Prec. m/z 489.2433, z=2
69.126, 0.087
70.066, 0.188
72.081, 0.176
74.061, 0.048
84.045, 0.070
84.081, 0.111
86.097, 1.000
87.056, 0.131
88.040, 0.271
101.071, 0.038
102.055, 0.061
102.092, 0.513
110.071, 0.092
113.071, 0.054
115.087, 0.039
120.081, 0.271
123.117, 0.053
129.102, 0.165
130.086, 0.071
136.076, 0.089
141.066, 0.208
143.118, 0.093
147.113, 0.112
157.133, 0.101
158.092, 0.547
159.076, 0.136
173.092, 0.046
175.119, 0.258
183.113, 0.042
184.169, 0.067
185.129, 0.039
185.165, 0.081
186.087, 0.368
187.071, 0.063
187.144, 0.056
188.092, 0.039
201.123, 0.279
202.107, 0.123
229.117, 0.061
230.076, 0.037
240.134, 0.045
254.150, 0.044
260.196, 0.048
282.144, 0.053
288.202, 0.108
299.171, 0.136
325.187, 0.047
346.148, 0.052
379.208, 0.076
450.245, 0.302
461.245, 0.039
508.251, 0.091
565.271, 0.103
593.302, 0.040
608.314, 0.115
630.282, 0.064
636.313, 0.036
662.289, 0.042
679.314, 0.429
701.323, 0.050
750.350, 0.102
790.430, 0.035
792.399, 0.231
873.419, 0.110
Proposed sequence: NAINDAGFR
Confidence: 99%
Elemental formula: C41H64N14O14
Precursor error: -0.6 ppm
Bonds covered: 6 of 8
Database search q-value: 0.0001
Species: Danio rerio
Precursor neutral mass: 976.472 Da
Stretches of unproven order: N1-A2, G7-F8
Labelled peaks:
immonium L/I: 86.097
a_2: 158.092
y_6: 679.314
b_2: 186.087
y_4: 450.245
immonium D: 88.040
immonium F: 120.081
y_1: 175.119
y_7: 792.399
b_3: 299.171
int(DA-CO): 159.076
a_1: 87.056
y_5: 565.271
int(AI-CO): 157.133
y_3: 379.208
int(DA): 187.071
b_3-NH3: 282.144
y_6-NH3: 662.289
int(AI): 185.129
int(ND): 230.076

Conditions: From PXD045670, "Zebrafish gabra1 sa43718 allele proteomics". Taxonomy: Danio rerio. Recorded for this sample: material: whole brain homogenate. Enzyme: trypsin. Spectra from Q Exactive.